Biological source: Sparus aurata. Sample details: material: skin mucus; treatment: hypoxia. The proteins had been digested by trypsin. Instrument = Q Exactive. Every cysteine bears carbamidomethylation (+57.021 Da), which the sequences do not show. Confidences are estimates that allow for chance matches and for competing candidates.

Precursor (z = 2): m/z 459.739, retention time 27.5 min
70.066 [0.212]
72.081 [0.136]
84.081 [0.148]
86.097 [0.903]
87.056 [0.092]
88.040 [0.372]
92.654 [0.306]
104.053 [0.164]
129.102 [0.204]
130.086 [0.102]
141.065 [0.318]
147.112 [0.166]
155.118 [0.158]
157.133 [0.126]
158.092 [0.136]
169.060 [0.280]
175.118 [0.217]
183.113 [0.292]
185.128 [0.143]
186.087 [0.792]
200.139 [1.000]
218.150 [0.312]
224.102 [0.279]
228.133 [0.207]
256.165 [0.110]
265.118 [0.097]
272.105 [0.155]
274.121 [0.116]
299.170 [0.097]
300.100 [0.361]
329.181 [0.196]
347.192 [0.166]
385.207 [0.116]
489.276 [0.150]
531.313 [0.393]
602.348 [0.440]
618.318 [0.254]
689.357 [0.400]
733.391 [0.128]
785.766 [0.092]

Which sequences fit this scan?
ANMAALEAK
Reliability: 0.99
Other candidates: none close

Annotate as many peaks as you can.
y2-H2O+ at 200.139, imm. L/I at 86.097, b2+ at 186.087, y6+ at 602.348, y5+ at 531.313, b3-NH3+ at 300.100, y2+ at 218.150, b2-NH3+ at 169.060, y1-H2O+ at 129.102, y3-H2O+ at 329.181, y1+ at 147.112, y3+ at 347.192, imm. M at 104.053, imm. K-NH3 at 84.081, internal AL at 185.128, a2+ at 158.092, y7+ at 733.391, internal AL-CO at 157.133, internal AALE at 385.207, internal MAA at 274.121, internal AAL at 256.165, y1-NH3+ at 130.086, imm. N at 87.056
Looks chimeric with: NLAENISR, 2+, precursor 458.75. Ions: y1+ at 175.118, b2+ at 228.133, b3+ at 299.170, y4+ at 489.276, y5+ at 618.318, y6+ at 689.357